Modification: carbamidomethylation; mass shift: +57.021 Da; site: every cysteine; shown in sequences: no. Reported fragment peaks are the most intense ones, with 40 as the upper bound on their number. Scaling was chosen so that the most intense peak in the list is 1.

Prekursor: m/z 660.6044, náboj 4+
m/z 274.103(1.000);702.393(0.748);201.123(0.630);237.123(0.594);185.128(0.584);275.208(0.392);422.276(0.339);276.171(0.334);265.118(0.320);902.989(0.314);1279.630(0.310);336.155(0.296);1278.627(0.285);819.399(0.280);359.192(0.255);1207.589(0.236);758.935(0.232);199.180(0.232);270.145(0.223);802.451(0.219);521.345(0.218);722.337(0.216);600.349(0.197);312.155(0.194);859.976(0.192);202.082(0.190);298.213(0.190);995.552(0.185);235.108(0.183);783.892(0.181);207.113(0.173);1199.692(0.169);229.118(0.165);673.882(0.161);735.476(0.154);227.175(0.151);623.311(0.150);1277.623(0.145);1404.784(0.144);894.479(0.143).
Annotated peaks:
ion	m/z
b3	274.103
y2	275.208
internal-TYA	336.155
y3	422.276
y4	521.345
y11(2+)	600.349
y12(2+)	673.882
y13(2+)	702.393
b7	722.337
y6	735.476
y14(2+)	758.935
y15(2+)	802.451
y17-17(2+)	894.479
y17(2+)	902.989
y11	1199.692
ID: SADITYALSNSLGFGGHNVTIVFKK (0.99)
Modified residues: none
Molecular formula: C120H187N31O36
Calculated mass: 2638.3755 Da
Bonds covered: 12 of 24
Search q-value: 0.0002
Organism: Acetivibrio thermocellus
Observed mass: 2638.388 Da
Stretches of unproven order: S1-D3, I4-A7, S9-N10, G15-V19, T20-I21

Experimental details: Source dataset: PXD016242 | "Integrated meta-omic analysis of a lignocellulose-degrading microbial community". The sample: organism: SEM1b microbial consortium (Ruminiclostridium thermocellum, Coprothermobacter proteolyticus, Methanothermobacter thermautotrophicus and others); material: cells from culture; medium: spruce cellulose medium; time: 23 h. The proteins had been digested by trypsin. These are HCD spectra acquired on Q Exactive.